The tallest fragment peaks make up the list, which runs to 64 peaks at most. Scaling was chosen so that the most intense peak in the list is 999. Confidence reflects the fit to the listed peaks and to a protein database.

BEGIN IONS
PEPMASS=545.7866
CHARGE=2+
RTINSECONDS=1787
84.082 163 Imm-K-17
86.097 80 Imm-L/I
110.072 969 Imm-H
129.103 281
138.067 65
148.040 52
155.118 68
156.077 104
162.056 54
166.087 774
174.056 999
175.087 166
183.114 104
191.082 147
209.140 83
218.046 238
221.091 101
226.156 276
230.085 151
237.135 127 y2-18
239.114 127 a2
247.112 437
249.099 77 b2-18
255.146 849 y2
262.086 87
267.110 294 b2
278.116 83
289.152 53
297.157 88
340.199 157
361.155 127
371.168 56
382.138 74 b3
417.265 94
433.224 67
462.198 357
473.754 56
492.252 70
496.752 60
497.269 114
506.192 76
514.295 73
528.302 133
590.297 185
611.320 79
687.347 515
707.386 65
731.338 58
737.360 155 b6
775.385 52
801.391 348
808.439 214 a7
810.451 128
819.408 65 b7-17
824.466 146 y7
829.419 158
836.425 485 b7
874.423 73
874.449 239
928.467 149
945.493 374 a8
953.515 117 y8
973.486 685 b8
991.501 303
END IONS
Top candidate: HEDKNLVHV
Reliability: 0.99
Other candidates: nothing close
Molecular formula: C47H75N15O15
Calculated mass: 1089.5567 Da
Share of listed intensity explained: 38%
Bond coverage: 6 of 8
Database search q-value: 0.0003
Protein: Protein FAM118B (FAM118B, Q9BPY3)
Neutral mass: 1089.559 Da
Order not shown by the fragments: K4-L6

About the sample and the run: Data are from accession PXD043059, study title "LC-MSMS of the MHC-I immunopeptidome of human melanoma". The sample material stems from Homo sapiens. Sample details: extract: MHC class I immunoprecipitated peptides. Digestion: none; peptides measured without protease treatment. Spectra were acquired on orbitrap.